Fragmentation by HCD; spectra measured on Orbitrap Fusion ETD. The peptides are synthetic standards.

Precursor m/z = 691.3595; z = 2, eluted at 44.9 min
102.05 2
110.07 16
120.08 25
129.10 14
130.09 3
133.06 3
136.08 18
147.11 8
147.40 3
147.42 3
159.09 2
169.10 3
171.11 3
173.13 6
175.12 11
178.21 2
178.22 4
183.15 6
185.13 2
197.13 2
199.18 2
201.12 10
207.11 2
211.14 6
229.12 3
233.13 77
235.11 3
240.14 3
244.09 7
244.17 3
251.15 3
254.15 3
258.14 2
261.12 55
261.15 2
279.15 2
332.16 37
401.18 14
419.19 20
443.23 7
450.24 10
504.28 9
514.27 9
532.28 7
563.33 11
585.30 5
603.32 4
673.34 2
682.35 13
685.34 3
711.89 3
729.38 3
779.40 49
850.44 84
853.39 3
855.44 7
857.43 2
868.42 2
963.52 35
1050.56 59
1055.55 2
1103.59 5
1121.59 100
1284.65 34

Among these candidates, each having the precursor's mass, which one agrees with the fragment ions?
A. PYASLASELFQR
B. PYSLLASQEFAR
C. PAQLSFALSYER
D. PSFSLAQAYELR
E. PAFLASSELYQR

Option: A; peptide: PYASLASELFQR.

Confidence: 99%
Explained peaks:
ion	m/z
y(1) +R	175.12
y(3) +FQ	450.24
y(4) +L	563.33
y(6) +SE	779.40
y(7) +A	850.44
y(8) +L	963.52
y(9) +S	1050.56
y(10) +A	1121.59
y(11) +Y	1284.65
b(2) +PY	261.12
b(3) +A	332.16
b(4) +S	419.19
b(5) +L	532.28
b(6) +A	603.32
y(10)-H2O	1103.59
b(4)-H2O	401.18
b(5)-H2O	514.27
b(6)-H2O	585.30
a(2)	233.13
a(5)	504.28
precursor-H2O(2+)	682.35
internal SL-CO	173.13
internal LA	185.13
internal SL	201.12
internal YA-CO	207.11
internal YA	235.11
E immonium	102.05
F immonium	120.08
Y immonium	136.08